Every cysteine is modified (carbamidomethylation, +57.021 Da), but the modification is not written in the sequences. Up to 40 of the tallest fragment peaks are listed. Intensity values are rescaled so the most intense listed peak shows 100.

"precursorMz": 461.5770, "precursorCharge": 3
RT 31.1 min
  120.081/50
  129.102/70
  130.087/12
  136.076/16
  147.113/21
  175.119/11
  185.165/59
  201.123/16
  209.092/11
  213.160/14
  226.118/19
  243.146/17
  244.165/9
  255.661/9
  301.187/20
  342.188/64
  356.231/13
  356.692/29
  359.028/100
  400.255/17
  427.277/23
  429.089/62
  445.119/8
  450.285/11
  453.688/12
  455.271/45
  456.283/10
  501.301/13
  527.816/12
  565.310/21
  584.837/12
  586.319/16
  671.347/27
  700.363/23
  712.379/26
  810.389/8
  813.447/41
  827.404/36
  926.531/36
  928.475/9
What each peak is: y1 = 147.113, y3 = 450.285, y4 = 565.310, y5 = 712.379, y5^2+ = 356.692, y6 = 827.404, b6 = 671.347, y1-H2O = 129.102, y1-NH3 = 130.087, imm F = 120.081
Sequences that fit:
#1 R[+14.0157]ASLNDFDRFK | 0.75
#2 RASLND[+14.0157]FDRFK | 0.10

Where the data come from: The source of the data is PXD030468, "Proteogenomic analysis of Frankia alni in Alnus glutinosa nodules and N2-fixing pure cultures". Recorded for this sample: organism: Frankia alni; strain: ACN14a. Enzyme used for proteolysis: trypsin. Note that the instrument was Q Exactive HF.